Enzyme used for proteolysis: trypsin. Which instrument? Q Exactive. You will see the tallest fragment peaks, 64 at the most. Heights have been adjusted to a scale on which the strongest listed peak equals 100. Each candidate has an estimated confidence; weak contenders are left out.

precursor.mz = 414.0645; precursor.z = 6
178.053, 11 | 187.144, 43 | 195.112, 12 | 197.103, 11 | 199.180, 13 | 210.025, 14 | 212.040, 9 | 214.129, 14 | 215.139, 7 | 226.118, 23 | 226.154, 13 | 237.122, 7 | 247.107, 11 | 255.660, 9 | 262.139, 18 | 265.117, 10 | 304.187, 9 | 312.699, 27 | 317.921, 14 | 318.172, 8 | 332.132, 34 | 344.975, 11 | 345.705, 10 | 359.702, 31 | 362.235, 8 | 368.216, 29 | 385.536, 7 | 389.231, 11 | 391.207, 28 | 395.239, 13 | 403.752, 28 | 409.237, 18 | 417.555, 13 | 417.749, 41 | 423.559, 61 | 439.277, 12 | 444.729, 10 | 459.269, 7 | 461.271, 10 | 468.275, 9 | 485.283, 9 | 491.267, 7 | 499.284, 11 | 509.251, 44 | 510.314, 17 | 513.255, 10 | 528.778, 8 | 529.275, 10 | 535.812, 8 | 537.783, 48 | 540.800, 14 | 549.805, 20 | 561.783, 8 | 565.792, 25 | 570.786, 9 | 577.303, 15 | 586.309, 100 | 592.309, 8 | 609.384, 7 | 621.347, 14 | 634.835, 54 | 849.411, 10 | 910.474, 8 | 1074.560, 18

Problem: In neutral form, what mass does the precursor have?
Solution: 2478.343 Da, found by subtracting 1.00728 from the m/z and multiplying the difference by 6.

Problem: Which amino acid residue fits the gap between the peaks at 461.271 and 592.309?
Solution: The interval measures 131.038 and matches methionine (M), residue mass 131.040.

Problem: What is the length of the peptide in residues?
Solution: Residue count: 22.

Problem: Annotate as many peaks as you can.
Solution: 187.144 (int TI-CO); 195.112 (int PP); 197.103 (b2-NH3); 214.129 (b2); 215.139 (int TI); 226.118 (int PQ); 226.154 (int PK); 237.122 (int YT-CO); 247.107 (int YT-H2O); 255.660 (b5++); 262.139 (y2); 265.117 (int YT); 304.187 (b6++); 359.702 (b7-NH3++); 368.216 (b7++); 391.207 (y10+++); 409.237 (b8-NH3++); 417.749 (b8++); 423.559 (y11+++); 439.277 (b4); 461.271 (y4); 499.284 (b9++); 510.314 (b5); 528.778 (y9-H2O++); 529.275 (y9-NH3++); 537.783 (y9++); 540.800 (b10-H2O++); 549.805 (b10++); 577.303 (y10-H2O++); 586.309 (y10++); 592.309 (y5); 634.835 (y11++); 849.411 (y7); 1074.560 (y9)

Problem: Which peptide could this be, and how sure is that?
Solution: GRPKAPQVYTIPPPKEQMAKDK
Reliability: 99%